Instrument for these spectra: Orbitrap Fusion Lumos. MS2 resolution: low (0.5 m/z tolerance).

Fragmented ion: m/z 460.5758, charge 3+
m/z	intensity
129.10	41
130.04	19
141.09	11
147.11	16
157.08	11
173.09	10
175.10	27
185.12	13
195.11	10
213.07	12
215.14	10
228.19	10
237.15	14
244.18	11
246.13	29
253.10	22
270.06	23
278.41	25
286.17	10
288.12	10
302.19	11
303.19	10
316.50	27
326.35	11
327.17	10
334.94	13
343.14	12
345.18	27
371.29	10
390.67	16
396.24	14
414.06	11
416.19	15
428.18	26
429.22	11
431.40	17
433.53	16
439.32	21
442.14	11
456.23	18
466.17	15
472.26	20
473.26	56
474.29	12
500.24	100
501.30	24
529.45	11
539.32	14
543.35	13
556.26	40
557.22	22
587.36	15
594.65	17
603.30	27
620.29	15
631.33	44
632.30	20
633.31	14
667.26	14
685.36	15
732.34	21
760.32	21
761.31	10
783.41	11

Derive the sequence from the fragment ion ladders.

Precursor (3+) at m/z 460.5758: neutral mass 1378.706 Da.

For the y series, read from the C-terminus and start from water plus a proton (19.018):
y1 147.11: +128.09 = K/Q
y2 303.19: +156.08 = R
y3 416.19: +113.00 = L/I
y4 473.26: +57.07 = G
y5 620.29: +147.03 = a mass that would fit F, or M(+15.99)
Delta mass, final y ion to intact peptide (MH+): 759.42 = an unresolved gap

With a proton (1.007) as the starting point, the b ladder from the N-terminus reads:
b2 270.06: +269.05 = a gap, perhaps L/I + R
b3 371.29: +101.23 = T
b4 500.24: +128.95 = E
b5 631.33: +131.09 = M
b6 760.32: +128.99 = E

From these steps alone: [gap 269.05]TEME[gap 147.03]GLR(K/Q). Mass does not tell L from I, so L stands for either.

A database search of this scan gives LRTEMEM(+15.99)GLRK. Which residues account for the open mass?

The gap of 269.05 is LR, calculated 269.185.
The gap of 147.03 is M(+15.99), calculated 147.035.
Calculated mass 1378.706 Da; observed 1378.706 Da.

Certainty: 98%
Peaks accounted for: [(129.10, "y1-18"), (147.11, "y1"), (253.10, "b2-17"), (270.06, "b2"), (286.17, "y2-17"), (303.19, "y2"), (371.29, "b3"), (416.19, "y3"), (456.23, "y4-17"), (472.26, "a4"), (473.26, "y4"), (474.29, "y4 iso1"), (500.24, "b4"), (501.30, "b4 iso1"), (539.32, "b9^2"), (556.26, "y9^2"), (620.29, "y5"), (631.33, "b5"), (632.30, "b5 iso1"), (760.32, "b6"), (761.31, "b6 iso1")]